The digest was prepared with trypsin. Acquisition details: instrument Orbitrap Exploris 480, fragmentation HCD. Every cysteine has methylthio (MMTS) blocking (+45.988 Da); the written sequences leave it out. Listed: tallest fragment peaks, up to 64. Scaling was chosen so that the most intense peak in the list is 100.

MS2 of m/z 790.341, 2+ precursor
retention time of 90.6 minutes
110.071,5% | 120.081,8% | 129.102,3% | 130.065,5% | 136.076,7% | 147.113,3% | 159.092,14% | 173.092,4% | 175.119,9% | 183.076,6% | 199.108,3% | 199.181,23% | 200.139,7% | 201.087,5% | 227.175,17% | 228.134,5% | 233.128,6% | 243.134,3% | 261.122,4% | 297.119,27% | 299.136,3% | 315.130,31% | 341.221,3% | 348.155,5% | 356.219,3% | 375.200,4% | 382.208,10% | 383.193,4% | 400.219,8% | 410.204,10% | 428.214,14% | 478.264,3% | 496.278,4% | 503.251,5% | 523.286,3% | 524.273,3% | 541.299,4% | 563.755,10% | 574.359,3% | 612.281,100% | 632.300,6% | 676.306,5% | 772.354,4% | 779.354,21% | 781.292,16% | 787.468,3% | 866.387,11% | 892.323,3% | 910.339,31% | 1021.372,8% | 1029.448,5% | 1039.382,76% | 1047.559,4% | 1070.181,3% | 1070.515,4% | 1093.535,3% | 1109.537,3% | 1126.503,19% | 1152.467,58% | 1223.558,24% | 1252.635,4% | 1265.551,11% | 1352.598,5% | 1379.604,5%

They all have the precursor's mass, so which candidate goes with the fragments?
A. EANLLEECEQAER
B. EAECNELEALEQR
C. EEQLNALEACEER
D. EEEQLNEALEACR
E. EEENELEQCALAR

A (EANLLEECEQAER). The b and y ions that match come to 13 for A, 3 for B, 1 for C, 1 for D and 1 for E.

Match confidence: very strong
Annotated peaks: 175.119 y1, 375.200 y3, 632.300 y5, 781.292 y6, 910.339 y7, 1039.382 y8, 1152.467 y9, 1265.551 y10, 1379.604 y11, 201.087 b2, 315.130 b3, 428.214 b4, 541.299 b5, 892.323 y7-18, 1021.372 y8-18, 183.076 b2-18, 297.119 b3-18, 410.204 b4-18, 523.286 b5-18, 524.273 b5-17, 173.092 a2, 400.219 a4, 199.181 internal-LL-28, 200.139 internal-NL-28, 227.175 internal-LL, 228.134 internal-NL, 243.134 internal-LE, 341.221 internal-NLL, 356.219 internal-LLE